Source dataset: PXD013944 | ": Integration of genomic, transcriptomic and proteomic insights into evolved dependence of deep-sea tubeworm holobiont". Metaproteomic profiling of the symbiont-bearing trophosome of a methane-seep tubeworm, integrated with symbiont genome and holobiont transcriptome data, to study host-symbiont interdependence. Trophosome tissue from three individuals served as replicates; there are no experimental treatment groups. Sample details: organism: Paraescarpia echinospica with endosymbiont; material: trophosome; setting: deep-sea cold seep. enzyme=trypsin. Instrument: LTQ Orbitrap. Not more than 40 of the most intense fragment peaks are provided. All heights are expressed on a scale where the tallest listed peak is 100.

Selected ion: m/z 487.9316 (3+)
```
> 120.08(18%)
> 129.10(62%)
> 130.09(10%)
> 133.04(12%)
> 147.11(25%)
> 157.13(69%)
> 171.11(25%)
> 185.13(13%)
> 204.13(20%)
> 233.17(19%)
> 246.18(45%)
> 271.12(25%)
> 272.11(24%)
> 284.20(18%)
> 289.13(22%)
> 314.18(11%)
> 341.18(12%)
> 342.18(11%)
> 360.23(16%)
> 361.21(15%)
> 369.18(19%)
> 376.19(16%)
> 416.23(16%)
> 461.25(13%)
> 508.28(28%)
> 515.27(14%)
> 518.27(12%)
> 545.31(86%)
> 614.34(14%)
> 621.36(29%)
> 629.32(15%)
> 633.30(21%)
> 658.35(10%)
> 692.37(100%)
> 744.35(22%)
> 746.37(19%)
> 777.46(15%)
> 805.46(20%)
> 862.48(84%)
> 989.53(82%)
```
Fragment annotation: 120.08 = F immonium, 129.10 = y1-18, 130.09 = y1-17, 133.04 = C(cam) immonium, 147.11 = y1, 157.13 = a2, 185.13 = b2, 246.18 = y2, 341.18 = int. KPD, 361.21 = y3, 369.18 = int. PDGV, 376.19 = int. LFD, 508.28 = y4, 621.36 = y5, 658.35 = b12^2+, 777.46 = y7, 989.53 = y9
Candidate: ALC[+57.0215]KPDGVLFDVK
Certainty: 99%
Not ruled out: none
Calculated monoisotopic mass: 1460.7697 Da | Observed mass: 1460.773 Da | Order not fixed by the main ion series: A1-L2, C3-K4, P5-D6, G7-V8